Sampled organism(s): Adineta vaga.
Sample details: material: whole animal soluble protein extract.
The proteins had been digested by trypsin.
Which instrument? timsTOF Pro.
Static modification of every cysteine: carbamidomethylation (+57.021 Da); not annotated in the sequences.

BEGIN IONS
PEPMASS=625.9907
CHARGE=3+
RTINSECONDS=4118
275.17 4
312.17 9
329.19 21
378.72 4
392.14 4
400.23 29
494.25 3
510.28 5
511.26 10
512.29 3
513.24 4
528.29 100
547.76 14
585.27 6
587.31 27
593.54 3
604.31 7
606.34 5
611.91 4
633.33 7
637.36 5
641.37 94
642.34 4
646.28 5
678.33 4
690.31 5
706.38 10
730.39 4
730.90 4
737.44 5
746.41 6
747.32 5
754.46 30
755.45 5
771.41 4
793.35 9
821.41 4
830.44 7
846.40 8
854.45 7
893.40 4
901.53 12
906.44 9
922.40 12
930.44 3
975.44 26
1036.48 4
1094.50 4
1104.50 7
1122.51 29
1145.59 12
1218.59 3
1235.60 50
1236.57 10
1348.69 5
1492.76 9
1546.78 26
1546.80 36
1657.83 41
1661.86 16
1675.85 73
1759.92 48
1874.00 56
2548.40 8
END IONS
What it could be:
- SLESWKDEFLIQAGPR (secure)
Mods: none | Formula: C85H130N22O26 | Calculated monoisotopic mass: 1874.9527 Da | Matched intensity: 61% | Bonds covered: 11 of 15 | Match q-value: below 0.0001 | Neutral mass: 1874.950 Da | Stretches of unproven order: S1-L2, W5-K6, G14-R16
Interpreted peaks: 329.19 = y3 | 400.23 = y4 | 528.29 = y5 | 641.37 = y6 | 754.46 = y7 | 901.53 = y8 | 1145.59 = y10 | 730.39 = y12^2 | 1546.80 = y13 | 1675.85 = y14 | 846.40 = b7 | 975.44 = b8 | 1122.51 = b9 | 1235.60 = b10 | 1348.69 = b11 | 312.17 = y3-17 | 511.26 = y5-17 | 737.44 = y7-17 | 1657.83 = y14-18 | 585.27 = b5-18 | 1104.50 = b9-18 | 1218.59 = b10-17 | 392.14 = int. DEF